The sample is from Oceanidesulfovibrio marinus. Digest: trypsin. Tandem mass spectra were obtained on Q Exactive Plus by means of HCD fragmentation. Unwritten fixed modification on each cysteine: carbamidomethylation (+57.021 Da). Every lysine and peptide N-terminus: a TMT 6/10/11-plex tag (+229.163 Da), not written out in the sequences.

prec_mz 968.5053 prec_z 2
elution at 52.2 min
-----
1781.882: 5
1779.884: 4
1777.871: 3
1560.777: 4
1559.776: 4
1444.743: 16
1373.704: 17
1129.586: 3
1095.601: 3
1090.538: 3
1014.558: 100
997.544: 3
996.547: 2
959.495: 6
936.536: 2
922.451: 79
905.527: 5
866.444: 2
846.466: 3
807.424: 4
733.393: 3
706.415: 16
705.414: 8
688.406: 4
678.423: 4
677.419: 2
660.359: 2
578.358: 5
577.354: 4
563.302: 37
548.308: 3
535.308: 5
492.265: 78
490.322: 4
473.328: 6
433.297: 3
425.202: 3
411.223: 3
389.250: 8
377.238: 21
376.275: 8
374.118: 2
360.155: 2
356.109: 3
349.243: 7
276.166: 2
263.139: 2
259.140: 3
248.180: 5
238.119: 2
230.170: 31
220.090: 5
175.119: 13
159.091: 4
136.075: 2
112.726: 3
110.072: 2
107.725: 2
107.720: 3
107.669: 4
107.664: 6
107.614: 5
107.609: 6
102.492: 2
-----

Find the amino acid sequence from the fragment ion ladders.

With m/z 968.5053 and charge 2+, the precursor has a neutral mass of 1934.996 Da.

The y ladder begins at 19.018 (water plus a proton) and is read from the C-terminus:
y1 175.119: +156.101 = R
y2 276.166: +101.047 = T
y3 389.250: +113.084 = L/I
y? 846.466: +457.216 = a stretch of undetermined residues
y? 1014.558: +168.092 = a gap that could be A + P
y? 1129.586: +115.028 = D
y? 1373.704: +244.118 = a gap that could be F + P, or L/I + M
y? 1444.743: +71.039 = A
y? 1559.776: +115.033 = D
From the final y ion to the whole peptide (MH+): 376.23 = F with the terminal +229.16

b series, N-terminal residue first, counted from a proton (1.007):
b1 377.238: +376.231 = F with the terminal +229.16
b2 492.265: +115.027 = D
b3 563.302: +71.037 = A
b4 660.359: +97.057 = P
b5 807.424: +147.065 = F
b6 922.451: +115.027 = D
b8 1090.538: +168.087 = a gap that could be A + P

Together the steps give FDAPFD{168.087}{457.216}LTR, with each open stretch written as its mass. Mass does not tell L from I, so L stands for either.

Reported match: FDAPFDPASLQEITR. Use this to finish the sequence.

The gap of 168.087 is PA, calculated 168.090.
The gap of 457.216 is SLQE, calculated 457.217.
The whole peptide comes to 1934.994 Da, against 1934.996 measured.

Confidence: almost certain, 99%
Peak labels: y1 (175.119); y2 (276.166); y3 (389.250); y7 (846.466); y9 (1014.558); y10 (1129.586); y12 (1373.704); y13 (1444.743); y14 (1559.776); b1 (377.238); b2 (492.265); b3 (563.302); b4 (660.359); b5 (807.424); b6 (922.451); b8 (1090.538); y2-NH3 (259.140); y9-H2O (996.547); a1 (349.243); a3 (535.308); precursor-H2O²⁺ (959.495); internal-PFD (360.155); whole tag (230.170); y14 13C (1560.777)